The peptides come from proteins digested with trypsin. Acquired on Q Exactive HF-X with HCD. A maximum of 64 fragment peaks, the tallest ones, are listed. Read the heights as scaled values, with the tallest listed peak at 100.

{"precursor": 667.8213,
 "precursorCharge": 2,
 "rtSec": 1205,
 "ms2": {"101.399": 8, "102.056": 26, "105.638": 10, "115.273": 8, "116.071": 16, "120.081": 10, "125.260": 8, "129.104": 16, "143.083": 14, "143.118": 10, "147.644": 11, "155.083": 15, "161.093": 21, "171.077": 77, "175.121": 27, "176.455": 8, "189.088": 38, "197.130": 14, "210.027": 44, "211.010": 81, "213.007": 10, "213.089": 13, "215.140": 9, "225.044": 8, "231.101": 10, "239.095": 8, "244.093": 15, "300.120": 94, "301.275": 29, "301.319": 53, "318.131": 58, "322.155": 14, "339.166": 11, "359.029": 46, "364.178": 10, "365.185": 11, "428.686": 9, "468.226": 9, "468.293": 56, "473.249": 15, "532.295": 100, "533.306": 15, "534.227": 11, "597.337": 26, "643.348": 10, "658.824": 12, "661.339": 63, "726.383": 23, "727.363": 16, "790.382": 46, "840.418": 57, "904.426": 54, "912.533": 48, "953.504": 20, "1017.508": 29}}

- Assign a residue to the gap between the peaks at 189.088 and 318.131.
  The spacing comes out at 129.043. That corresponds to glutamate (E), residue mass 129.043.

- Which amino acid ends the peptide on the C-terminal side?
  Arginine (R).

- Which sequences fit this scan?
  - STELNEEPLM[Oxidation]R (99%)

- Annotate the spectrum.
  y4	532.295
b3-H2O	300.120
b2-H2O	171.077
y5	661.339
b3	318.131
y4-CH4SO	468.293
y7	904.426
y6	790.382
b2	189.088
y8	1017.508
y1	175.121
y5-CH4SO	597.337
E immonium	102.056
y6-CH4SO	726.383
a2	161.093
NE internal	244.093
y2	322.155
TE-H2O internal	213.089
TE internal	231.101

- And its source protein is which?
  Collagen alpha-3(VI) chain (COL6A3, P12111), residues 2801 to 2811.

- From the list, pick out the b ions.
  b2 and b3.

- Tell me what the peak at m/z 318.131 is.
  The peak at m/z 318.131 comes from b3, that is, the first 3 residues (STE), charge 1+.

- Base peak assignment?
  The identity of the m/z 532.295 peak is y4: the last 4 residues (PLMR), charge 1+.